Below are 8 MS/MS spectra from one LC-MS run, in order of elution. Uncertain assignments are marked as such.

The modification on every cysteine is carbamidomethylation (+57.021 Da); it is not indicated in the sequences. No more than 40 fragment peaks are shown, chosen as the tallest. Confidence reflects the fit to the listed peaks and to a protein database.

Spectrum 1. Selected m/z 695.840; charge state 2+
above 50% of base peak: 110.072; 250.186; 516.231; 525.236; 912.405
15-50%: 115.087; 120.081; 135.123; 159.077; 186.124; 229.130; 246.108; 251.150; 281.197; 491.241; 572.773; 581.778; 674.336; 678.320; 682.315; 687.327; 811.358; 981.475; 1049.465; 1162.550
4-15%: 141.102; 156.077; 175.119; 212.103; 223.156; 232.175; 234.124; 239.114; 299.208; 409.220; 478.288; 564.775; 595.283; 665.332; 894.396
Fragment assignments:
  175.119 y1 +R
  409.220 y3 +FS
  595.283 y5 +GE
  682.315 y6 +S
  811.358 y7 +E
  912.405 y8 +T
  1049.465 y9 +H
  525.236 y9++
  1162.550 y10 +L
  581.778 y10++
  229.130 b2 +AR(+0.98)
  894.396 y8-H2O
  516.231 y9-H2O++
  572.773 y10-H2O++
  212.103 b2-NH3
  687.327 precursor-NH3++
  223.156 int LH-CO
  239.114 int HT
  251.150 int LH
  110.072 Imm-H
  120.081 Imm-F
Best candidate: AR(+0.98)LHTESGEFSR
Confidence: probable, 85%
Alternatives: something else (unlikely, 15%)
Taxon: Mus musculus
Precursor neutral mass: 1389.665 Da

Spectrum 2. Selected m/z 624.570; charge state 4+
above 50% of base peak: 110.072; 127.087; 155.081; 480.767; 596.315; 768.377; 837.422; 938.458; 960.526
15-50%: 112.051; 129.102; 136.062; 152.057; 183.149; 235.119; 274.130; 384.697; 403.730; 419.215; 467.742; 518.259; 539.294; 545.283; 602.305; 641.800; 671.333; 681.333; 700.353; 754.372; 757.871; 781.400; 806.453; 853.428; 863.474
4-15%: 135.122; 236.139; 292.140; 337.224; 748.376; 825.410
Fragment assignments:
  539.294 y5
  596.315 y6 +G
  806.453 y8 +PI
  403.730 y8++
  863.474 y9 +G
  960.526 y10 +P
  480.767 y10++
  700.353 y15++
  757.871 y16++ +D
  155.081 b2 +GP
  545.283 b6
  602.305 b7 +G
  853.428 b10 +PPG
  671.333 b15++
  768.377 b17++ +GH
  236.139 b3-H2O
  127.087 a2
  235.119 int PH
  292.140 int GPH
  110.072 Imm-H
Best candidate: GPVGPHGPPGKDGTSGHPGPIGPP(+15.99)GPR
Confidence: unlikely, 35%
Alternatives: something else (likely, 65%)
Precursor neutral mass: 2494.251 Da

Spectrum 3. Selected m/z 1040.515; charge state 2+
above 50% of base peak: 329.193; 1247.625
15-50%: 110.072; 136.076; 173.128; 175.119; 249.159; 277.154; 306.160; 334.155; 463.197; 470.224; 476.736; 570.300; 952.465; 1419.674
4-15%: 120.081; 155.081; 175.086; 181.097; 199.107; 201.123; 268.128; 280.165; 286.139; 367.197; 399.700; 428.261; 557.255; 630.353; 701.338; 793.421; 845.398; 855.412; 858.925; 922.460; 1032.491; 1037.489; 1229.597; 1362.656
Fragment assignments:
  175.119 y1 +R
  329.193 y3 +PG
  428.261 y4 +V
  630.353 y6 +TT
  793.421 y7 +Y
  922.460 y8 +E
  1037.489 y9 +D
  1247.625 y11 +PI
  1362.656 y12 +D
  1419.674 y13 +G
  858.925 y16++ +PTV
  277.154 b2 +IY
  701.338 y13-H2O++
  249.159 a2
  155.081 int PG
  173.128 int TV-CO
  181.097 int PT-H2O
  199.107 int PT
  201.123 int TV
  268.128 int SPT-H2O
  286.139 int SPT
  470.224 int PTVGD
  136.076 Imm-Y
Best candidate: IYSPTVGDPIDEYTTVPGR
Confidence: confident, 99%
Taxon: Mus musculus
Precursor neutral mass: 2079.015 Da
Cleavage: one end was not made by the enzyme

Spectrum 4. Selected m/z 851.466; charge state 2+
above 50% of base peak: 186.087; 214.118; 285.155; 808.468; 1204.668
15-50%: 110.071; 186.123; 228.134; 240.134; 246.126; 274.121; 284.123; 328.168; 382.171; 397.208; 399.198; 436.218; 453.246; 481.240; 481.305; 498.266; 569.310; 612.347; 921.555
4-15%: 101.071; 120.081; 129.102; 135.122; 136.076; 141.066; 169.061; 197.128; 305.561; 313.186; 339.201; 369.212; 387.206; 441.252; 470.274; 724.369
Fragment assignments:
  481.305 y4
  612.347 y5 +M
  808.468 y7 +PV
  921.555 y8 +I
  1204.668 y11 +PAD
  186.087 b2 +AN
  285.155 b3 +V
  399.198 b4 +N
  498.266 b5 +V
  135.122 y1-H2O
  169.061 b2-NH3
  382.171 b4-NH3
  481.240 b5-NH3
  470.274 a5
  186.123 int NV-CO
  197.128 int VP
  214.118 int NV
  284.123 int PAD
  313.186 int VNV
  328.168 int PVM
  397.208 int PADI
  441.252 int IPVM
  569.310 int PVMLQ
  101.071 Imm-Q
Best candidate: ANVNVPADIPVMLQSK(+6.02)
Confidence: confident, 99%
Taxon: Mus musculus
Precursor neutral mass: 1700.917 Da

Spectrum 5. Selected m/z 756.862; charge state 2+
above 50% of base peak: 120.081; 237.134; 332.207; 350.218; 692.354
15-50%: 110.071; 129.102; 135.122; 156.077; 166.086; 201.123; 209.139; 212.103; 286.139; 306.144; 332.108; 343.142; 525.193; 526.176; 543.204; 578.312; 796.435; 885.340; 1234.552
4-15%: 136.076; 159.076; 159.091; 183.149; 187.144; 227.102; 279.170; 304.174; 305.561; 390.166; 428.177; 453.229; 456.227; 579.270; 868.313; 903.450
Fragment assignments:
  166.086 y1 +F
  279.170 y2 +L
  237.134 b2 +HV
  350.218 b3 +I
  578.312 b5 +PM
  692.354 b6 +N
  903.450 b8 +PN
  1234.552 b11 +TDD
  332.207 b3-H2O
  209.139 a2
  212.103 int NP
  332.108 int TDD
  343.142 int PMN
  428.177 int PNTD
  456.227 int IPMN
  543.204 int PNTDD
  110.071 Imm-H
  120.081 Imm-F
Best candidate: HVIPMNPNTDDLF
Confidence: confident, 99%
Precursor neutral mass: 1511.709 Da
Cleavage: one end was not made by the enzyme

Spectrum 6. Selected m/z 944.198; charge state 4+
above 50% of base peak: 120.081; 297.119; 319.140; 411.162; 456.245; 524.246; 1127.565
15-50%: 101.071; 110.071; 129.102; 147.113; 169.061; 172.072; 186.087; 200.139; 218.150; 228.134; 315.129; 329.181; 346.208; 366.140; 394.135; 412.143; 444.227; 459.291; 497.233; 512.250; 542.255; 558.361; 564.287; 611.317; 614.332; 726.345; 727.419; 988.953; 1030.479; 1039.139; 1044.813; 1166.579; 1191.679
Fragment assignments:
  147.113 y1 +K
  218.150 y2 +A
  346.208 y3 +Q
  459.291 y4 +I
  558.361 y5 +V
  1127.565 y10
  564.287 y10++
  988.953 y16++
  315.129 b3 +EGQ
  542.255 b5 +NL
  129.102 y1-H2O
  200.139 y2-H2O
  329.181 y3-NH3
  169.061 b2-H2O
  297.119 b3-H2O
  411.162 b4-H2O
  412.143 b4-NH3
  524.246 b5-H2O
  186.087 int GQ
  228.134 int NL
  456.245 int DVIQ
  101.071 Imm-Q
  110.071 Imm-H
Best candidate: EGQNLVSDIDYRQYLHQWTCHPDQNDVIQAK isolated at M+3
Confidence: probable, 90%
Taxon: Mus musculus
Precursor neutral mass: 3772.763 Da (M+3 peak)

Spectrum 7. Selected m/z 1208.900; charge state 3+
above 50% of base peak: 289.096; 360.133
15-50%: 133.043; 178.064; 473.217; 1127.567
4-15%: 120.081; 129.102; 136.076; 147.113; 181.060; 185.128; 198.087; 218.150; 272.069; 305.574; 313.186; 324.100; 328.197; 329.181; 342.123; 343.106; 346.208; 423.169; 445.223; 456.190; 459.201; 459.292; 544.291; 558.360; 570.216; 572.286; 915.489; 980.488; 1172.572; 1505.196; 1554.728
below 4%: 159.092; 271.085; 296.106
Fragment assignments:
  147.113 y1 +K
  218.150 y2 +A
  346.208 y3 +Q
  459.292 y4 +I
  558.360 y5 +V
  915.489 y8 +QND
  1127.567 y10 +PD
  289.096 b2 +CQ
  360.133 b3 +A
  473.217 b4 +L
  572.286 b5 +V
  129.102 y1-H2O
  328.197 y3-H2O
  329.181 y3-NH3
  271.085 b2-H2O
  272.069 b2-NH3
  342.123 b3-H2O
  343.106 b3-NH3
  456.190 b4-NH3
  133.043 a1
  445.223 a4
  544.291 a5
  185.128 int AL
  313.186 int QAL
  570.216 int PDQND
  136.076 Imm-Y
  159.092 Imm-W
Best candidate: CQALVSDADYRNYLHQWTCLPDQNDVIQAK isolated at M+3
Confidence: possible, 45%
Alternatives: CQALVSDADYRN(+0.98)YLHQWTCLPDQNDVIQAK isolated at M+2 (unlikely, 30%); CQALVSDADYRNYLHQ(+0.98)WTCLPDQNDVIQAK isolated at M+2 (unlikely, 10%)
The 1 Da shift has two readings: isotope or deamidation.
Taxon: Mus musculus
Precursor neutral mass: 3623.678 Da (M+3 peak)

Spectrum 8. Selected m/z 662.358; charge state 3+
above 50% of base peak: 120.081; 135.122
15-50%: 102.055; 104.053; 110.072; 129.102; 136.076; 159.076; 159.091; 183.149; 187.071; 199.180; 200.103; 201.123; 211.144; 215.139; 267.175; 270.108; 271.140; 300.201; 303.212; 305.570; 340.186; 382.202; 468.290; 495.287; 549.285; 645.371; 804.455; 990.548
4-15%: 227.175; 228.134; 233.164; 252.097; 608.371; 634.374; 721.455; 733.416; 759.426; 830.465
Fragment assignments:
  267.175 y2 +NK(+6.02)
  382.202 y3 +D
  495.287 y4 +L
  608.371 y5 +I
  721.455 y6 +L
  733.416 b7
  804.455 b8 +A
  135.122 y1-H2O
  102.055 Imm-E
  104.053 Imm-M
Best candidate: K(+6.02)IEDLGAAMEEALILDNK(+6.02)
Confidence: probable, 90%
Taxon: Mus musculus
Precursor neutral mass: 1984.052 Da

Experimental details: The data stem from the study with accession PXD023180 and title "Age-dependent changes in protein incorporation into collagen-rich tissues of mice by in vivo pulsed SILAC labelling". Sample origin: Mus musculus. Recorded for this sample: treatment: pulsed SILAC heavy lysine diet. For digestion, trypsin was used. Fragmented using HCD.